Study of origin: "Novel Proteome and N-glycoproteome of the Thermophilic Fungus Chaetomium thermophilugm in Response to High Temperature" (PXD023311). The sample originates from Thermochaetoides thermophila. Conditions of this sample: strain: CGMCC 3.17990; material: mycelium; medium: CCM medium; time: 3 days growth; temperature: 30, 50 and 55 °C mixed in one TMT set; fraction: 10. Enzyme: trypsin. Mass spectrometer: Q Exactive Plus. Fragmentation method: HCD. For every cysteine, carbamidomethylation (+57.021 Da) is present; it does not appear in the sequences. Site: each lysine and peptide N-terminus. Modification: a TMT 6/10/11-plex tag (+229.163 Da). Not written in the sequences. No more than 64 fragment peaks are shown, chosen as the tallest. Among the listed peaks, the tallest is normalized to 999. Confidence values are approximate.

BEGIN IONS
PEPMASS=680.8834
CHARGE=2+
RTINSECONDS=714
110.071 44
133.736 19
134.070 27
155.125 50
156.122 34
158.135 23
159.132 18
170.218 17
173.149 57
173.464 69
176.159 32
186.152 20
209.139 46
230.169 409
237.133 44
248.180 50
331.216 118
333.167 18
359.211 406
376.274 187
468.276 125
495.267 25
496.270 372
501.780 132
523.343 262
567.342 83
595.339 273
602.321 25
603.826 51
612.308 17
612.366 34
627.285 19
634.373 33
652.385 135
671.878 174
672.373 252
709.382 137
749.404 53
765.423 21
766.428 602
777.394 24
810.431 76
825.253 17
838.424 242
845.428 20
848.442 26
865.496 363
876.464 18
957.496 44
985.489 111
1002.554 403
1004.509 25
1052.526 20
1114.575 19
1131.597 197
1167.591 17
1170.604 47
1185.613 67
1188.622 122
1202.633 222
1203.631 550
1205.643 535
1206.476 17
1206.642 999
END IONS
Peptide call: EHVNEFK
Conf.: very strong, 99%
Formula: C56[13C]8H99N13[15N]2O17
Precursor mass error: -2.2 ppm
Bond coverage: 6 of 6
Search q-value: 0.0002
Protein match: UTP--glucose-1-phosphate uridylyltransferase (CTHT_0053750, G0SBJ0)
Measured neutral mass: 1359.752 Da
Residues the ladder does not order: none
Peak labels: 376.274 -> y1+, 523.343 -> y2+, 652.385 -> y3+, 766.428 -> y4+, 865.496 -> y5+, 1002.554 -> y6+, 501.780 -> y6++, 359.211 -> b1+, 496.270 -> b2+, 595.339 -> b3+, 709.382 -> b4+, 838.424 -> b5+, 985.489 -> b6+, 634.373 -> y3-H2O+, 749.404 -> y4-NH3+, 331.216 -> a1+, 468.276 -> a2+, 567.342 -> a3+, 810.431 -> a5+, 957.496 -> a6+, 671.878 -> precursor-H2O++, 672.373 -> precursor-NH3++, 209.139 -> int(HV-CO), 237.133 -> int(HV), 110.071 -> imm H, 230.169 -> tag ion